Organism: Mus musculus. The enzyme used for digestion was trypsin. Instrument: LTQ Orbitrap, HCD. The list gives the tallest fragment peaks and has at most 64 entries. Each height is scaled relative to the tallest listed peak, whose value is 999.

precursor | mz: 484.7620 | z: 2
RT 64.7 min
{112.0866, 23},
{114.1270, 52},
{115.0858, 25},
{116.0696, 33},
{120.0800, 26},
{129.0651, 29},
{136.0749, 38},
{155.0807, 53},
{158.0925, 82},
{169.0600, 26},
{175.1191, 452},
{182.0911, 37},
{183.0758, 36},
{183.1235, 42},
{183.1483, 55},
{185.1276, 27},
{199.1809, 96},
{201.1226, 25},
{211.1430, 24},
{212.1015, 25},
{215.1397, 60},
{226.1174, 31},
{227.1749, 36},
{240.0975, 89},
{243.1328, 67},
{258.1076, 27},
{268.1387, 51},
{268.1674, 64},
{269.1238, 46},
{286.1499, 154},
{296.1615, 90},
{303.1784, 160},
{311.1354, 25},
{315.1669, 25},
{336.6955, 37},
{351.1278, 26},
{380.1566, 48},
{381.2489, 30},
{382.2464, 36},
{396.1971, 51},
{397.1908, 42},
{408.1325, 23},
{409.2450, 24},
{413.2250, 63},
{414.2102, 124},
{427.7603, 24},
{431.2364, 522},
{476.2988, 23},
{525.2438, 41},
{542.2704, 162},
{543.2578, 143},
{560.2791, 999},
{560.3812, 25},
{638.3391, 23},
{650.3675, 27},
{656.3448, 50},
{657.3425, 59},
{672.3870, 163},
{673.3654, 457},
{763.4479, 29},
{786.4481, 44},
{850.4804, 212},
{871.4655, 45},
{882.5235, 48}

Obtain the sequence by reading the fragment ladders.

The precursor has m/z 484.7620 and charge 2+, which gives a neutral mass of 967.509 Da.

y series, C-terminal end first, starting from the mass of water plus a proton (19.018):
y1 175.1191: +156.1013 = R
y2 303.1784: +128.0593 = Q
y3 431.2364: +128.0580 = Q
y4 560.2791: +129.0427 = E
y5 673.3654: +113.0863 = L/I
y6 786.4481: +113.0827 = L/I
Subtract the last y ion from the whole peptide (MH+): 182.07 = a gap (residues unknown)

b ladder, starting at 1.007 for a proton, read from the N-terminus:
b? 183.0758: +182.0685 = a gap (residues unknown)
b? 296.1615: +113.0857 = L/I
b? 409.2450: +113.0835 = L/I

Result: <182.0685>LLEQQR, incomplete where a mass is shown. L stands for leucine or isoleucine, which have the same mass.

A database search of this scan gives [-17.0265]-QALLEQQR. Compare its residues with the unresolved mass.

182.0685: [-17.0265]-QA, 182.069 by calculation
Total: 967.509 Da calculated, 967.509 Da from the precursor.

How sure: 99%
Fragment ions:
112.0866	imm(R-NH3)
155.0807	a2
158.0925	y1-NH3
175.1191	y1
183.0758	b2
185.1276	internal-AL
199.1809	internal-LL-CO
215.1397	internal-LE-CO
227.1749	internal-LL
240.0975	internal-EQ-H2O
243.1328	internal-LE
258.1076	internal-EQ
268.1674	a3
286.1499	y2-NH3
296.1615	b3
303.1784	y2
381.2489	a4
409.2450	b4
413.2250	y3-H2O
414.2102	y3-NH3
431.2364	y3
542.2704	y4-H2O
543.2578	y4-NH3
560.2791	y4
673.3654	y5
786.4481	y6